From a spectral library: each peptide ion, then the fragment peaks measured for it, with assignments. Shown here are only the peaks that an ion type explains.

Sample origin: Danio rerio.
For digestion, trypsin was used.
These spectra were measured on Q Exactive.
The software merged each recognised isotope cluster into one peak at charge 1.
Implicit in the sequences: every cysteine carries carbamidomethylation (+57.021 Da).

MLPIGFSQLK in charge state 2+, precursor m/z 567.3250
101.072 [127] [imm. Q]  104.053 [80] [imm. M]  120.081 [766] [imm. F]  129.102 [565] [y1-H2O]  130.086 [396] [y1-NH3]  147.113 [596] [y1]  217.137 [591] [a2]  245.132 [121] [b2]
260.197 [92] [y2]  268.165 [96] [int(PIG)]  661.366 [254] [y6-H2O]  679.377 [924] [y6]  774.452 [116] [y7-H2O]  792.462 [273] [y7]  889.518 [999] [y8]
P(correct): 98%